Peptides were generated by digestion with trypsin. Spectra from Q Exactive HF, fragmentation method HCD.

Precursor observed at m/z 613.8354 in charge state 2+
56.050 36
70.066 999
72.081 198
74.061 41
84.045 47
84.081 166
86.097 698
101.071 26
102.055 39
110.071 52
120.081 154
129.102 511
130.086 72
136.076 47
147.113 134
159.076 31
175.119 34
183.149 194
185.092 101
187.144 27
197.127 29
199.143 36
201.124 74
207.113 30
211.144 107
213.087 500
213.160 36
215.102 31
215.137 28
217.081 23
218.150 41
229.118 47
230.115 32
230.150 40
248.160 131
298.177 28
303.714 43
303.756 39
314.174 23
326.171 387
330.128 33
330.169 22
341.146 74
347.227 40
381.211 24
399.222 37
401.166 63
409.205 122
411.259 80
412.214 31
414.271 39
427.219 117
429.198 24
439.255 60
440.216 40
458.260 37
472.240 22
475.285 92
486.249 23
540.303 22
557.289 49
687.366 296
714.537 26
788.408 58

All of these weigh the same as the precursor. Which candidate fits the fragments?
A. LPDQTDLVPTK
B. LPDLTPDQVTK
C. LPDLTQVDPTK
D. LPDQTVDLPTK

Selected: B, LPDLTPDQVTK. Looking at matched b and y ions, we get 5 for A, 11 for B, 9 for C and 5 for D.

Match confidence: almost certain
Marked peaks:
y1+ 147.113
y2+ 248.160
y3+ 347.227
y4+ 475.285
y6+ 687.366
y7+ 788.408
y10++ 557.289
b2+ 211.144
b3+ 326.171
b4+ 439.255
b5+ 540.303
y1-H2O+ 129.102
y1-NH3+ 130.086
y2-H2O+ 230.150
y4-NH3+ 458.260
a2+ 183.149
a3+ 298.177
a4+ 411.259
int PD-CO 185.092
int LT-CO 187.144
int LT-H2O 197.127
int VT 201.124
int PD 213.087
int LT 215.137
int DL 229.118
int PDQ 341.146
int PDLT 427.219
int PDQV 440.216
P immonium 70.066
V immonium 72.081
T immonium 74.061
Q-NH3 immonium 84.045
K-NH3 immonium 84.081
L/I immonium 86.097
Q immonium 101.071